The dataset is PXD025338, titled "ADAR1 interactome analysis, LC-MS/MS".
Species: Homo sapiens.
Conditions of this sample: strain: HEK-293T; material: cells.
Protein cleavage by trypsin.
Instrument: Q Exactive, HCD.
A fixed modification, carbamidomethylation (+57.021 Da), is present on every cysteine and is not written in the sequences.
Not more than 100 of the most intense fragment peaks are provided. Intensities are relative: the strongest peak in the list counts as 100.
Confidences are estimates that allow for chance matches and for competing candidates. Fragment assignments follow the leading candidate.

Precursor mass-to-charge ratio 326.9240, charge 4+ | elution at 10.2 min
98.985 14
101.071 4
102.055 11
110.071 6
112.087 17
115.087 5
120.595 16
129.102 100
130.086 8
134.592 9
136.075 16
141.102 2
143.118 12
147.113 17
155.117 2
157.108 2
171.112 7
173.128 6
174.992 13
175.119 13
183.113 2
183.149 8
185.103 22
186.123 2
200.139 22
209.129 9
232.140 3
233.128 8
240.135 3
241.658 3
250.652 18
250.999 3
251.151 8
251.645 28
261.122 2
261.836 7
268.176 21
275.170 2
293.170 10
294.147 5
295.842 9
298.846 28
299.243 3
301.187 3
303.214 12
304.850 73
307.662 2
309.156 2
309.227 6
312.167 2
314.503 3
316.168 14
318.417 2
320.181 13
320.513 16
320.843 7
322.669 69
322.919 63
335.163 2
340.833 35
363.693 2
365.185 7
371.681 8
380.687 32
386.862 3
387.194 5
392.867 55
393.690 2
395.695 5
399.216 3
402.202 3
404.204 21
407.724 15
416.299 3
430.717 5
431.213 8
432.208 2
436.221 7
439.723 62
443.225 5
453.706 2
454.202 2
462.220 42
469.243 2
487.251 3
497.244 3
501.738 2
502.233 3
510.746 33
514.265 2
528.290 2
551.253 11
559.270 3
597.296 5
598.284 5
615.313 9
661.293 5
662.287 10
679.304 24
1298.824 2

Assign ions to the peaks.
E immonium 102.055 | R-NH3 immonium 112.087 | y3^3+ 130.086 | b2-NH3^2+ 134.592 | Y immonium 136.075 | y1-H2O 157.108 | y1 175.119 | y2 232.140 | y4^2+ 251.645 | b2-NH3 268.176 | y5^2+ 316.168 | p-NH3^4+ 322.669 | p-NH3^4+ M+1 322.919 | y8^3+ 340.833 | y6-H2O^2+ 371.681 | y6^2+ 380.687 | y9^3+ 392.867 | b6-NH3^2+ 393.690 | b6^2+ 402.202 | y7-NH3^2+ 453.706 | y7^2+ 462.220 | y8-H2O^2+ 501.738 | y8-NH3^2+ 502.233 | y8^2+ 510.746 | b4-NH3 528.290

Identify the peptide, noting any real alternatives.
KRPYEENRGR
Chance of being right: 90%